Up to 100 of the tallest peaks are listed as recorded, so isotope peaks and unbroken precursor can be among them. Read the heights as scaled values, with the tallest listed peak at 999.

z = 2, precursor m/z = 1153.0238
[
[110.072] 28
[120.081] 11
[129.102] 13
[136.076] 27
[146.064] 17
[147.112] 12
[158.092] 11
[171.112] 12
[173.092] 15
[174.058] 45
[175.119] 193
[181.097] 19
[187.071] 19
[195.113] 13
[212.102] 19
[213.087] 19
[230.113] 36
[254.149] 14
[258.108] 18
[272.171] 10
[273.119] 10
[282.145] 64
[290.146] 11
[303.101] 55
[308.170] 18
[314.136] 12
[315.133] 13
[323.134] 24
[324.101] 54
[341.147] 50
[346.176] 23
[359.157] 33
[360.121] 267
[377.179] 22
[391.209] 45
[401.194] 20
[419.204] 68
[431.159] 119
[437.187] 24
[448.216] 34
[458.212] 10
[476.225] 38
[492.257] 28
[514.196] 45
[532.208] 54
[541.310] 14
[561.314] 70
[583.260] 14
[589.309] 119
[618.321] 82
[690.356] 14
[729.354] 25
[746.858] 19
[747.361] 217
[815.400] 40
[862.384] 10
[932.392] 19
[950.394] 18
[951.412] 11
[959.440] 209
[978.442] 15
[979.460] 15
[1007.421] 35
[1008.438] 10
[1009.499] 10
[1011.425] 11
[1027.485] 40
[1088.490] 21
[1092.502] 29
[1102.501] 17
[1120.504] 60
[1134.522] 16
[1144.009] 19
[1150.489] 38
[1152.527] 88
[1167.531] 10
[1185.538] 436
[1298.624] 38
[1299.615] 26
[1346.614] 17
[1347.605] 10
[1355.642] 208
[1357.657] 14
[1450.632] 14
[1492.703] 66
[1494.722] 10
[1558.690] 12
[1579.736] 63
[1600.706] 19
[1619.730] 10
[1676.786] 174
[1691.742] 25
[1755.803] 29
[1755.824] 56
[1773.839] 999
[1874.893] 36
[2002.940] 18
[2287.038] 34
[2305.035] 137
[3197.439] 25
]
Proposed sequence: [Acetyl]-MEGATPPSHGLPEPDEGIASDR (99%)
Formula: C96H149N27O37S
Monoisotopic mass: 2304.0328 Da
Mass error: +0.1 ppm
Intensity explained: 81%
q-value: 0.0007
Protein match: La-related protein 6 (LOC118279156, A0A2H1WYA8)
Order not fixed by the main ion series: G17-I18
Ion assignments:
| m/z | ion |
|---|---|
| 110.072 | Imm-H |
| 146.064 | a(1) |
| 158.092 | y(1)-NH3 |
| 171.112 | int(GL) |
| 173.092 | int(AT) |
| 174.058 | b(1) |
| 175.119 | y(1) |
| 187.071 | int(EG) |
| 195.113 | int(PP) |
| 212.102 | int(GAT-H2O) |
| 213.087 | int(PD) |
| 230.113 | int(GAT) |
| 258.108 | int(EGA) |
| 273.119 | y(2)-NH3 |
| 282.145 | int(PPS) |
| 290.146 | y(2) |
| 303.101 | b(2) |
| 308.170 | int(HGL) |
| 359.157 | int(EGAT) |
| 360.121 | b(3) |
| 377.179 | y(3) |
| 419.204 | int(PPSH) |
| 431.159 | b(4) |
| 448.216 | y(4) |
| 476.225 | int(PPSHG) |
| 492.257 | int(PSHGL) |
| 514.196 | b(5)-H2O |
| 532.208 | b(5) |
| 589.309 | int(PPSHGL) |
| 618.321 | y(6) |
| 729.354 | y(7)-H2O |
| 746.858 | y(14) 2+ |
| 747.361 | y(7) |
| 862.384 | y(8) |
| 932.392 | b(9)-H2O |
| 950.394 | b(9) |
| 959.440 | y(9) |
| 1007.421 | b(10) |
| 1088.490 | y(10) |
| 1102.501 | b(11)-H2O |
| 1120.504 | b(11) |
| 1144.009 | prec-H2O 2+ |
| 1167.531 | y(11)-H2O |
| 1185.538 | y(11) |
| 1298.624 | y(12) |
| 1346.614 | b(13) |
| 1355.642 | y(13) |
| 1492.703 | y(14) |
| 1558.690 | b(15) |
| 1579.736 | y(15) |
| 1676.786 | y(16) |
| 1755.824 | y(17)-H2O |
| 1773.839 | y(17) |
| 1874.893 | y(18) |
| 2002.940 | y(20) |
| 2305.035 | prec |

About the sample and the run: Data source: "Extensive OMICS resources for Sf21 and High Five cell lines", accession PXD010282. The study's record names Spodoptera frugiperda and Trichoplusia ni. Recorded for this sample: strain: Sf21; material: cells; extract: tryptic peptides, high pH reversed-phase prefractionated; method: MaxQuant Andromeda peak list, HCD FTMS. The protease used was trypsin. Multiply charged fragments may be listed at their singly charged m/z, since the data were charge-deconvoluted.